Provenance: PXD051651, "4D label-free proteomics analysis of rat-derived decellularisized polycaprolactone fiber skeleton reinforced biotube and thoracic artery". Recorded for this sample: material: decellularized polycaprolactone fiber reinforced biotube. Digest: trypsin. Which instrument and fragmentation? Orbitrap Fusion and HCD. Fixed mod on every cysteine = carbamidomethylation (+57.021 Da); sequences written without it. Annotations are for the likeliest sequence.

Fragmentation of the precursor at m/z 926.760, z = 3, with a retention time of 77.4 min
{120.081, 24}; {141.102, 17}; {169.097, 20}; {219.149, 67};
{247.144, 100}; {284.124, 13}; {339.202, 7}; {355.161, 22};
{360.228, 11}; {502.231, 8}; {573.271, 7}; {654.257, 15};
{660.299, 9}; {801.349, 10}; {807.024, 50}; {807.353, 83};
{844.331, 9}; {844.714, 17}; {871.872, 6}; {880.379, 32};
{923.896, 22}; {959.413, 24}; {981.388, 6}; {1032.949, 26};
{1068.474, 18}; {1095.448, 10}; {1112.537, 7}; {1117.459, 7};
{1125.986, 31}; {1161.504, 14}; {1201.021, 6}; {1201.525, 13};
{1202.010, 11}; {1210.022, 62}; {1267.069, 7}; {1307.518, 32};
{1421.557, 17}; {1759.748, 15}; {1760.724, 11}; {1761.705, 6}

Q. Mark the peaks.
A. 844.331: y6 | 981.388: y7 | 1095.448: y8 | 1307.518: y10 | 654.257: y10++ | 1421.557: y11 | 1759.748: y14 | 880.379: y14++ | 923.896: y15++ | 959.413: y16++ | 1032.949: y17++ | 1068.474: y18++ | 1125.986: y19++ | 1161.504: y20++ | 1210.022: y21++ | 807.024: y21+++ | 844.714: y22+++ | 247.144: b2 | 360.228: b3 | 1201.525: b21++ | 871.872: y14-NH3++ | 1117.459: y19-NH3++ | 1201.021: y21-H2O++ | 219.149: a2 | 141.102: int. PA-CO | 169.097: int. PA | 284.124: int. PAN[+0.9840] | 339.202: int. PLQ | 355.161: int. PAN[+0.9840]A | 502.231: int. PAN[+0.9840]AF | 120.081: immonium F | 807.353: y21+++ iso1

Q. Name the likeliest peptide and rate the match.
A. FVLPAN[+0.9840]AFASPLQNPDNHCFCTEK
Match confidence: 98%